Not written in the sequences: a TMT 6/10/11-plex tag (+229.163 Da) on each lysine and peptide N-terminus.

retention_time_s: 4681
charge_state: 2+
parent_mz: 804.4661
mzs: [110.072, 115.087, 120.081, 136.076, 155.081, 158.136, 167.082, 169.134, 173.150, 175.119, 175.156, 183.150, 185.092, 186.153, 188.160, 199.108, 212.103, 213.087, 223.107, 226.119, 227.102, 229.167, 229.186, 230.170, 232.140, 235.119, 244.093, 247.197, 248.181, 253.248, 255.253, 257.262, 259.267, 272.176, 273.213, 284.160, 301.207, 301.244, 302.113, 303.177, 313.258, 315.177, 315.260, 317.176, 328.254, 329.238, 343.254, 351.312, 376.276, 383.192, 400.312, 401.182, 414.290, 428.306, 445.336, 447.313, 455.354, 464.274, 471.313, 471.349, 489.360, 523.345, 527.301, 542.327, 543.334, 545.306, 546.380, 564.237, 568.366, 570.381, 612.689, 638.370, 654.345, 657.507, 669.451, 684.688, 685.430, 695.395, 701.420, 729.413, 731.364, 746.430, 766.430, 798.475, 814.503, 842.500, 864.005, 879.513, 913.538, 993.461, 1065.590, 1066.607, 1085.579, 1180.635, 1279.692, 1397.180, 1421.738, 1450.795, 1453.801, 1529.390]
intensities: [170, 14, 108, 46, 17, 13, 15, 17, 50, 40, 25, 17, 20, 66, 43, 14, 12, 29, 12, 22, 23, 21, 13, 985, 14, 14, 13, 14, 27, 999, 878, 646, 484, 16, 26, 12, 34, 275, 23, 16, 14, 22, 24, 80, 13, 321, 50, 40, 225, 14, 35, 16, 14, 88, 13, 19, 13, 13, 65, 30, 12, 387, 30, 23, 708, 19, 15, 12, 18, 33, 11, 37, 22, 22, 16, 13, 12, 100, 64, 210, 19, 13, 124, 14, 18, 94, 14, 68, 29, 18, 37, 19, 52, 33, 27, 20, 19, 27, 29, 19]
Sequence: VVDWLAGDFK
ID confidence: firm
Mods: only the fixed ones
Elemental formula: C71[13C]8H120N14[15N]2O19
Calculated monoisotopic mass: 1606.9125 Da
Error: +3.2 ppm
Bonds covered: 9 of 9
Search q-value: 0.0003
Neutral mass: 1606.918 Da
Order not fixed by the main ion series: none
Matched peaks: 376.276 is y1; 523.345 is y2; 638.370 is y3; 695.395 is y4; 766.430 is y5; 879.513 is y6; 1065.590 is y7; 1279.692 is y9; 329.238 is b1; 428.306 is b2; 543.334 is b3; 729.413 is b4; 842.500 is b5; 913.538 is b6; 1085.579 is b8; 301.244 is a1; 400.312 is a2; 701.420 is a4; 814.503 is a5; 244.093 is int. AGD; 401.182 is int. VDW; 120.081 is immonium F; 230.170 is intact tag

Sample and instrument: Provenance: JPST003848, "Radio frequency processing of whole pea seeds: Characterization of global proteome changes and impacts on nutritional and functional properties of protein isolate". Source organism: Lathyrus oleraceus subsp. oleraceus. The sample: material: seed protein isolate. Protease: trypsin. The mass spectrometer used for acquisition was Q Exactive.